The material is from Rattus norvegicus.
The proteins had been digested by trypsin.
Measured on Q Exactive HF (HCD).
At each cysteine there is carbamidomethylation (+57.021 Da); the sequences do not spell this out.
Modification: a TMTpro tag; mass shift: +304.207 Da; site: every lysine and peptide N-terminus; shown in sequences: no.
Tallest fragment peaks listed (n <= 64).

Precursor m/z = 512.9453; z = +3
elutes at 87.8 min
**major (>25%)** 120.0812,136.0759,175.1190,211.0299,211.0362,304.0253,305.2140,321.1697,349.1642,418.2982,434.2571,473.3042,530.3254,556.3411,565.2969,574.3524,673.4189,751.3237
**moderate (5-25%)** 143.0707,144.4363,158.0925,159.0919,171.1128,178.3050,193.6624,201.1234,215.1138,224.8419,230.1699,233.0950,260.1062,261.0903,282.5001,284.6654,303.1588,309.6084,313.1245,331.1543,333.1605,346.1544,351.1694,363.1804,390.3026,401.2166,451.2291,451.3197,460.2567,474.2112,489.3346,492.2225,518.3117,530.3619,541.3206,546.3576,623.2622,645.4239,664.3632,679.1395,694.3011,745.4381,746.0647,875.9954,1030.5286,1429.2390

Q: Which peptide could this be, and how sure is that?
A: PATVLGAMEMGR (prob. 99%)

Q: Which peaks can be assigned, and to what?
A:
m/z 175.1190: y_1
m/z 363.1804: y_3
m/z 492.2225: y_4
m/z 623.2622: y_5
m/z 694.3011: y_6
m/z 751.3237: y_7
m/z 473.3042: b_2
m/z 574.3524: b_3
m/z 673.4189: b_4
m/z 158.0925: y_1-NH3
m/z 215.1138: y_2-NH3
m/z 346.1544: y_3-NH3
m/z 474.2112: y_4-H2O
m/z 556.3411: b_3-H2O
m/z 546.3576: a_3
m/z 645.4239: a_4
m/z 260.1062: internal GAM
m/z 305.2140: cleaved tag

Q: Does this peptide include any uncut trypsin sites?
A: No missed cleavages.

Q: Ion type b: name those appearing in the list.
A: b2, b3 and b4.